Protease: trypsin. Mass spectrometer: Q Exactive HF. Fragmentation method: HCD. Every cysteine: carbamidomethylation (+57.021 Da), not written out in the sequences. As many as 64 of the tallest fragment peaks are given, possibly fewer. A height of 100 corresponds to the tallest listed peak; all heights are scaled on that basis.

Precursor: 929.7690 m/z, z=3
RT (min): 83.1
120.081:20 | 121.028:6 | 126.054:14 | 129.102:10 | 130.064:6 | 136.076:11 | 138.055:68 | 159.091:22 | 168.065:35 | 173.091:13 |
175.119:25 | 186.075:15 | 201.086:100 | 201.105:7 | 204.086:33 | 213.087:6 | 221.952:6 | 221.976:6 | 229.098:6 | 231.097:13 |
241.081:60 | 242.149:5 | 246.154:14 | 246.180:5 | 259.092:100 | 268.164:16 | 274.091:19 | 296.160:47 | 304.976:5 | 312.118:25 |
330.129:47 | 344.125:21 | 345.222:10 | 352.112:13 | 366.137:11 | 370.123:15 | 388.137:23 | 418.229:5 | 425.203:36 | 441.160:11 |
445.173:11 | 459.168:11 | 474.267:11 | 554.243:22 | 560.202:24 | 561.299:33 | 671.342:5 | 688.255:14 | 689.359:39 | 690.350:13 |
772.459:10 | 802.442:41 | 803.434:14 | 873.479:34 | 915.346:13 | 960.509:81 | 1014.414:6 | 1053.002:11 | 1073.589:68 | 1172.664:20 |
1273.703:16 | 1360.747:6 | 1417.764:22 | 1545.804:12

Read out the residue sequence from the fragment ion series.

Converting the precursor at m/z 929.7690 (3+) to neutral mass gives 2786.285 Da.

y ladder, read from the C-terminal end, beginning with water plus a proton (19.018):
y1 175.119: +156.101 = R
y2 246.154: +71.035 = A
y3 345.222: +99.068 = V
y4 474.267: +129.045 = E
y5 561.299: +87.032 = S
y6 689.359: +128.060 = Q
y7 802.442: +113.083 = L/I
y8 873.479: +71.037 = A
y9 960.509: +87.030 = S
y10 1073.589: +113.080 = L/I
y11 1172.664: +99.075 = V
y12 1273.703: +101.039 = T
y13 1360.747: +87.044 = S
y14 1417.764: +57.017 = G
y15 1545.804: +128.040 = Q
Step from the final y ion to the whole peptide (MH+): 1241.49 = a stretch that the mass alone does not identify

b series read N-terminus first; origin at a proton (1.007):
b(n) 296.160: +295.153 = a stretch that the mass alone does not identify
b(n) 425.203: +129.043 = E
b(n) 554.243: +129.040 = E

b 554.243 plus y 1545.804 differs from the neutral mass plus two protons by 688.25 = a stretch that the mass alone does not identify

Result: [295.153 Da]EE[688.25 Da]QGSTVLSALQSEVAR, incomplete where a mass is shown. L is written for L/I.

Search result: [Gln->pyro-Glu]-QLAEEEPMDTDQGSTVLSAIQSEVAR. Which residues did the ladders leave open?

The gap of 295.153 is [Gln->pyro-Glu]-QLA, calculated 295.153.
The gap of 688.25 is EPMDTD, calculated 688.237.
The whole peptide comes to 2786.292 Da, against 2786.285 measured.

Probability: 99%
Identified fragments:
175.119 y1
246.154 y2
345.222 y3
474.267 y4
561.299 y5
689.359 y6
802.442 y7
873.479 y8
960.509 y9
1073.589 y10
1172.664 y11
1273.703 y12
1360.747 y13
1417.764 y14
1545.804 y15
1053.002 y20^2
296.160 b3
425.203 b4
554.243 b5
671.342 y6-18
268.164 a3
312.118 internal AEE-18
330.129 internal AEE
344.125 internal PMD
370.123 internal EEE-18
388.137 internal EEE
445.173 internal PMDT
459.168 internal AEEE
560.202 internal PMDTD
688.255 internal PMDTDQ